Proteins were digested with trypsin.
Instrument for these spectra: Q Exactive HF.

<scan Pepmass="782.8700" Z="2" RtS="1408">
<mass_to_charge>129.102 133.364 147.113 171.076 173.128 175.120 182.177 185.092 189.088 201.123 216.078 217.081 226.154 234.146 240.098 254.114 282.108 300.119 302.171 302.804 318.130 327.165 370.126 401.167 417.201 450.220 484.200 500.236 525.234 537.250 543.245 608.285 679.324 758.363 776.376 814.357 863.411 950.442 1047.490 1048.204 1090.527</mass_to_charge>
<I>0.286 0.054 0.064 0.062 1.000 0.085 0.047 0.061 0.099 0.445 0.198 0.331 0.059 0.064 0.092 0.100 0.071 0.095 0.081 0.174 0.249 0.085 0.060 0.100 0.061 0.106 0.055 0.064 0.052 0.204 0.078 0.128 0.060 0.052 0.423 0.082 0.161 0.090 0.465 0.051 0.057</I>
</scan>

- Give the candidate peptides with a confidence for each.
  TVTDTPSSPAASTDSK
Reliability: 99%

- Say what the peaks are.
  129.10  y1-H2O
147.11  y1
171.08  int. ST-H2O
173.13  a2
185.09  int. PS
189.09  int. ST
201.12  b2
217.08  int. TD
234.15  y2
300.12  int. TDT-H2O
302.17  b3
318.13  int. TDT
327.17  int. SPAA
401.17  int. DTPS
417.20  b4
450.22  y4
500.24  b5-H2O
537.25  y5
543.25  int. PAASTD
608.29  y6
679.32  y7
758.36  y8-H2O
776.38  y8
863.41  y9
950.44  y10
1047.49  y11